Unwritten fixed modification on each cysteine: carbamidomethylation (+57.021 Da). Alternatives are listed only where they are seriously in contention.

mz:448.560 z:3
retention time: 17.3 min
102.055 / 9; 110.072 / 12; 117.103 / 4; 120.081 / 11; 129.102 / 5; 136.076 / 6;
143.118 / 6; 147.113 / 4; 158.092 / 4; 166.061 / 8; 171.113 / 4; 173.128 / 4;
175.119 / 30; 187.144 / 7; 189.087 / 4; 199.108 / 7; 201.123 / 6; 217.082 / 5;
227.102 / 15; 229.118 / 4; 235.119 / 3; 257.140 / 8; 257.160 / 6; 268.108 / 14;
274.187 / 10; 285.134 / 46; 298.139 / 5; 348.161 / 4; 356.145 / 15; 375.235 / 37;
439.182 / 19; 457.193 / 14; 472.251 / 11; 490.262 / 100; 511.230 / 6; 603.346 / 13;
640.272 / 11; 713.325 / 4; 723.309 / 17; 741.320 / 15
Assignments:
- 175.119: y1 +R
- 274.187: y2 +V
- 375.235: y3 +T
- 490.262: y4 +D
- 603.346: y5 +I
- 285.134: b2 +FH
- 511.230: b4 +PE
- 640.272: b5 +E
- 741.320: b6 +T
- 158.092: y1-NH3
- 257.160: y2-NH3
- 472.251: y4-H2O
- 723.309: b6-H2O
- 257.140: a2
- 713.325: a6
- 173.128: internal-TV-CO
- 189.087: internal-DT-CO
- 199.108: internal-PE-CO
- 201.123: internal-TV
- 217.082: internal-DT
- 227.102: internal-PE
- 229.118: internal-ID
- 235.119: internal-HP
- 356.145: internal-PEE
- 457.193: internal-PEET
- 102.055: immonium E
- 110.072: immonium H
- 120.081: immonium F
Interpretation: FHPEETIDTVR, almost certain
Modifications: none | Molecular formula: C59H90N16O20 | Theoretical neutral mass: 1342.6517 Da | Bond coverage: 8 of 10 | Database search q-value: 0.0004 | Source protein: Glutamate dehydrogenase (gdhA, L7VIT7) | Protein's organism: Thermoclostridium stercorarium | Observed mass: 1342.658 Da | Order not shown by the fragments: F1-H2, P3-E4

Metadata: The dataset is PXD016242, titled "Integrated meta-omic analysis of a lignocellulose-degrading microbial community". The proteins were cleaved with trypsin. Spectra were recorded on Q Exactive using HCD fragmentation.